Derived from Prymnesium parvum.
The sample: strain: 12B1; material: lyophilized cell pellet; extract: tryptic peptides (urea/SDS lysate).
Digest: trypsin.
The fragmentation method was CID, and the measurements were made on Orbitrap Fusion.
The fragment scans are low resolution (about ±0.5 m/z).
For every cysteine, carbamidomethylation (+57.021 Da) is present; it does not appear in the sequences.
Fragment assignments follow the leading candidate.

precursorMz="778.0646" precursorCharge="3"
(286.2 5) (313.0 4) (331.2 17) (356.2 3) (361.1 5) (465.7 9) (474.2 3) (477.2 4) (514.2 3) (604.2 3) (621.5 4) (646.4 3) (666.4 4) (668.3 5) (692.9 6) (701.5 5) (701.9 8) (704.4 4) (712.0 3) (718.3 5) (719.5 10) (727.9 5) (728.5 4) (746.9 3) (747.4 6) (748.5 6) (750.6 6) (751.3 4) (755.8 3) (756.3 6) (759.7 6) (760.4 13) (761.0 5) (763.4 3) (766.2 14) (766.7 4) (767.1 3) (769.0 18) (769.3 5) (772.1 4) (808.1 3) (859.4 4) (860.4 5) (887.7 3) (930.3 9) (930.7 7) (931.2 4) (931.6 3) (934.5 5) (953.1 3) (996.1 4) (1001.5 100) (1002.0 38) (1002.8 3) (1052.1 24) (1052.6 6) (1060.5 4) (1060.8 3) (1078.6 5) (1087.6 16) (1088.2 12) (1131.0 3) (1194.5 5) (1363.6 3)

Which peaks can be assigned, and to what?
361.1 is y3 +LTK | 718.3 is y6 +VEE | 930.3 is y8 +PD | 465.7 is y8++ | 953.1 is y16++ | 1001.5 is y17++ +P | 1052.1 is y18++ +T | 1087.6 is y19++ +A | 1131.0 is y20++ +S | 331.2 is b4 | 704.4 is b7 +PYI | 808.1 is b15++ | 719.5 is y19-H2O+++

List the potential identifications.
ASATPYINLLKDDPDVEELTK
P(correct): 99%
Runners-up: none

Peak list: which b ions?
b4, b7 and b15.

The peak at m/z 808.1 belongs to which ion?
The ion at m/z 808.1 is b15++, corresponding to the first 15 residues (ASATPYINLLKDDPD), charge 2+.